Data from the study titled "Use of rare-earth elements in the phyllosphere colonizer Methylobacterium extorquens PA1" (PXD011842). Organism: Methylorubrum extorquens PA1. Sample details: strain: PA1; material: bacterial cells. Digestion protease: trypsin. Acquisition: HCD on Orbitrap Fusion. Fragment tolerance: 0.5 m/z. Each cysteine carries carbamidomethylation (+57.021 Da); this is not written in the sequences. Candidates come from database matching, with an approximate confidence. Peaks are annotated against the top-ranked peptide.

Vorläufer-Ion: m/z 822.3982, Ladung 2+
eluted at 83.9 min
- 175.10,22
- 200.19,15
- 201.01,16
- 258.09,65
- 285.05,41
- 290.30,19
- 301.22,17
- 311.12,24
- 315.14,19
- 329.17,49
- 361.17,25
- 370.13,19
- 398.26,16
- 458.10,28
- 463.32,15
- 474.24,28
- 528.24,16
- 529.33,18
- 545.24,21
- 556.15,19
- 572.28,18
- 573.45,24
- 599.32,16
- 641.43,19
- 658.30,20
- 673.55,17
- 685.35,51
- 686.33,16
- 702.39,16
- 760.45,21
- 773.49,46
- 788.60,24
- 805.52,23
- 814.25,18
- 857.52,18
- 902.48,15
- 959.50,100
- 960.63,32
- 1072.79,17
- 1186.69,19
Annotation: 175.10: y1, 290.30: y2, 361.17: y3, 474.24: y4, 573.45: y5, 702.39: y6, 773.49: y7, 902.48: y8, 959.50: y9, 1186.69: y11, 658.30: y12^2, 258.09: b2, 329.17: b3, 458.10: b4, 572.28: b5, 685.35: b6, 311.12: b3-H2O, 301.22: a3, 686.33: b6 iso1, 960.63: y9 iso1
Likeliest peptide: (carb)-DVAENLGEAEVLADR (85%); else anything else (15%)
Mods: carbamylation on the N-terminus; Theoretical neutral mass: 1642.7798 Da; Share of listed intensity explained: 62%; Bond coverage: 13 of 14; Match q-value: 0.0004; Species: Methylorubrum extorquens; Order not shown by the fragments: D1-V2